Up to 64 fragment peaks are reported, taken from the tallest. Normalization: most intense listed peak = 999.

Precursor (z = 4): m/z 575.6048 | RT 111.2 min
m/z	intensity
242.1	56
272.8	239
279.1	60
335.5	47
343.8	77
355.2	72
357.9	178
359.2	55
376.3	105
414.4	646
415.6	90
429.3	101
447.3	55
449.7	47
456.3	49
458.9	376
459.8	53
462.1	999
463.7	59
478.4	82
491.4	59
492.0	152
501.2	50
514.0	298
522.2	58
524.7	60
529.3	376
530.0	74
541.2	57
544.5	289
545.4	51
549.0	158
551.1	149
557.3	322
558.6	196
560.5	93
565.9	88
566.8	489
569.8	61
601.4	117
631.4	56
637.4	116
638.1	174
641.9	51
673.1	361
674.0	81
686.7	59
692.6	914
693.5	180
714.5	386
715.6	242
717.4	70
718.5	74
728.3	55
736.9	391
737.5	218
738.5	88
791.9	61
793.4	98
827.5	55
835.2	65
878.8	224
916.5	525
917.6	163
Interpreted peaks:
y3++: 272.8
y1: 376.3
b6++: 414.4
y2: 447.3
y7++: 458.9
y10+++: 492.0
b8++: 514.0
y3: 544.5
y3 isotope: 545.4
b4: 601.4
y4: 631.4
y8++: 637.4
y9++: 673.1
b9++: 692.6
b5: 714.5
y5: 718.5
y10++: 736.9
y11++: 793.4
b6: 827.5
b12++: 835.2
b13++: 878.8
y7: 916.5
y7 isotope: 917.6
Call: (+229.16)-SLGNILQAK(+229.16)PTSSPAK(+229.16)
Reliability: confident, 99%
Other candidates: none in contention
Formula: C94[13C]12H182N23[15N]3O29
Calculated monoisotopic mass: 2298.3880 Da
Precursor error: +0.9 ppm
Neutral mass: 2298.390 Da

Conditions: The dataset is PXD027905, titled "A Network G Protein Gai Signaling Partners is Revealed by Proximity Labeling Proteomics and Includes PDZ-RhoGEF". Sample source (organism): Homo sapiens. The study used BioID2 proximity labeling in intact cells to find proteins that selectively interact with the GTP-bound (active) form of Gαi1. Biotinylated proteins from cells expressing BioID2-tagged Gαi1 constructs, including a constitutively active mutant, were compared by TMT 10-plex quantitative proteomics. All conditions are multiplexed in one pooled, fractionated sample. Digested with trypsin. For these measurements the instrument was Orbitrap Fusion and fragmentation was done by CID. Fragment m/z values are accurate only to about 0.5.